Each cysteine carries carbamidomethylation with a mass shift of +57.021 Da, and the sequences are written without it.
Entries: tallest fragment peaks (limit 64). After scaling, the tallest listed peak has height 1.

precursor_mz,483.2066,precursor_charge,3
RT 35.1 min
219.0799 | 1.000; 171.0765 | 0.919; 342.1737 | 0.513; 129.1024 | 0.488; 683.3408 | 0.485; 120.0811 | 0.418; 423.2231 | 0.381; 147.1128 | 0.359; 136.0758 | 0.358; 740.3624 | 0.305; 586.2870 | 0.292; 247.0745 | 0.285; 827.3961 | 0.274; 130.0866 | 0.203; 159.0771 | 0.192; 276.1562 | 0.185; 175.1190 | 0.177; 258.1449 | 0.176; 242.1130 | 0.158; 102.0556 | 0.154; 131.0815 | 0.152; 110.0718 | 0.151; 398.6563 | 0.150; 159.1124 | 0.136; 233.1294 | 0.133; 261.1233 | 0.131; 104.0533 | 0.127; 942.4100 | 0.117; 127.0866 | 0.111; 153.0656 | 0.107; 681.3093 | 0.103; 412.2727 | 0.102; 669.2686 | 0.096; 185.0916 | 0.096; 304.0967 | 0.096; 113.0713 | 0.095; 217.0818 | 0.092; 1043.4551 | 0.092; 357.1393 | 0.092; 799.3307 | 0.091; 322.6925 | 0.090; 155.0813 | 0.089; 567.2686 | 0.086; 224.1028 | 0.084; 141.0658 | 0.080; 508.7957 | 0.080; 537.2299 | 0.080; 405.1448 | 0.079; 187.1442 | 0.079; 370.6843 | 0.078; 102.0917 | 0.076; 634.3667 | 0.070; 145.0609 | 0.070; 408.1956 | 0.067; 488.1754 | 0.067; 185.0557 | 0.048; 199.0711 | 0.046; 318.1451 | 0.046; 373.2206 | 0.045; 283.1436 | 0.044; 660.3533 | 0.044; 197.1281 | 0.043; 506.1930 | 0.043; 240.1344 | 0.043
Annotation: y1 at 147.1128, y2 at 276.1562, y3 at 423.2231, y4 at 586.2870, y5 at 683.3408, y5^2+ at 342.1737, y6 at 740.3624, y6^2+ at 370.6843, y7 at 827.3961, y8 at 942.4100, b2 at 247.0745, b3 at 304.0967, b4 at 405.1448, b5 at 506.1930, y1-18 at 129.1024, y1-17 at 130.0866, y2-18 at 258.1449, b5-18 at 488.1754, a2 at 219.0799, GP-28 internal at 127.0866, GT-28 internal at 131.0815, GT-18 internal at 141.0658, SG internal at 145.0609, GP internal at 155.0813, GT internal at 159.0771, TD-18 internal at 199.0711, TD internal at 217.0818, SGP-18 internal at 224.1028, PY-28 internal at 233.1294, SGP internal at 242.1130, PY internal at 261.1233, GPY internal at 318.1451, DSGP internal at 357.1393, immonium E at 102.0556, immonium M at 104.0533, immonium F at 120.0811, immonium Y at 136.0758
Match: DMGTTDSGPYFEK
Posterior probability: 99%
PTMs: none; Formula: C62H90N14O24S; Precursor error: +0.5 ppm; Share of listed intensity explained: 71%; Bond coverage: 11 of 12; Source protein: Trinucleotide repeat-containing gene 6B protein (TNRC6B, Q9UPQ9); Neutral mass: 1446.598 Da

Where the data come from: In terms of species, the sample is from Homo sapiens. The sample: strain: HEK293T; medium: DMEM with 10% fetal calf serum and 2 mM glutamine; method: Q Exactive, HCD, label-free. The digest was prepared with trypsin. Peptides were fragmented with HCD.